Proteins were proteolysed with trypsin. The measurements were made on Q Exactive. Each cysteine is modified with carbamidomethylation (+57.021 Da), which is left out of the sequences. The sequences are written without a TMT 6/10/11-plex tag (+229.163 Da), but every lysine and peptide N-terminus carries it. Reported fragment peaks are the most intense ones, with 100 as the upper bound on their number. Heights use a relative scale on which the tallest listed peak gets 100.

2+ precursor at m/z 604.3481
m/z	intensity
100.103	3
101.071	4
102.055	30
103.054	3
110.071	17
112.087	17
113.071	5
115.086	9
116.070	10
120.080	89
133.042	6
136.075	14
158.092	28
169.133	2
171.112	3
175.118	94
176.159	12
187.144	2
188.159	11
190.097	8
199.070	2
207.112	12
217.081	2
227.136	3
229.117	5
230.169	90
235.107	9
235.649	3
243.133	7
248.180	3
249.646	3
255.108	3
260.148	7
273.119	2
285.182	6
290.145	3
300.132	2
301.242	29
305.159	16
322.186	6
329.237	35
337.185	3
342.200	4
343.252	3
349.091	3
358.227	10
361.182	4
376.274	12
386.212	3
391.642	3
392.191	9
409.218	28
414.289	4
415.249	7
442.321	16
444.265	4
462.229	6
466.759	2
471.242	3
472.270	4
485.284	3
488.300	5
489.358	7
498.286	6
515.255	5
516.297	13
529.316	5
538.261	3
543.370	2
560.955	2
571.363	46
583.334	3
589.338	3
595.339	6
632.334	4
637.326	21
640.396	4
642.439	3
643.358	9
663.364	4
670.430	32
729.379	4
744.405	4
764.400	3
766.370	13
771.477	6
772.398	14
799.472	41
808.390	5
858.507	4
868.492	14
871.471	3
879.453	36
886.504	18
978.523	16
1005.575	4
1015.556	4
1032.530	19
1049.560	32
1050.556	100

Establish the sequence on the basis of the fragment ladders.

The precursor at m/z 604.3481 with charge 2+ has a neutral mass of 1206.682 Da.

y ladder, read from the C-terminal end, beginning with water plus a proton (19.018):
y1 175.118: +156.100 = R
y2 322.186: +147.068 = F
y3 409.218: +87.032 = S
y4 538.261: +129.043 = E
y5 637.326: +99.065 = V
y6 766.370: +129.044 = E
y7 879.453: +113.083 = L/I
MH+ - last y ion: 328.24 = V with the terminal +229.16

With a proton (1.007) as the starting point, the b ladder from the N-terminus reads:
b1 329.237: +328.230 = V with the terminal +229.16
b2 442.321: +113.084 = L/I
b3 571.363: +129.042 = E
b4 670.430: +99.067 = V
b5 799.472: +129.042 = E
b6 886.504: +87.032 = S
The gap from the last b ion to the whole peptide (MH+, less water) is 303.17, which corresponds to a gap that fits F + R (order open)

The match is VIEVESFR (calculated mass 1206.681 Da). The ladders do not distinguish L from I.

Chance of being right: 0.99
Fragment matches: 102.055 [imm(E)] | 112.087 [imm(R-NH3)] | 120.080 [imm(F)] | 158.092 [y1-NH3] | 175.118 [y1] | 199.070 [int(ES-H2O)] | 207.112 [int(SF-CO)] | 217.081 [int(ES)] | 229.117 [int(EV)] | 230.169 [cleaved tag] | 235.107 [int(SF)] | 243.133 [int(IE)] | 301.242 [a1] | 305.159 [y2-NH3] | 322.186 [y2] | 329.237 [b1] | 342.200 [int(IEV)] | 392.191 [y3-NH3] | 409.218 [y3] | 442.321 [b2] | 471.242 [int(IEVE)] | 538.261 [y4] | 543.370 [a3] | 571.363 [b3] | 595.339 [precursor-H2O 2+] | 637.326 [y5] | 642.439 [a4] | 670.430 [b4] | 766.370 [y6] | 771.477 [a5] | 799.472 [b5] | 858.507 [a6] | 868.492 [b6-H2O] | 879.453 [y7] | 886.504 [b6] | 1015.556 [b7-H2O]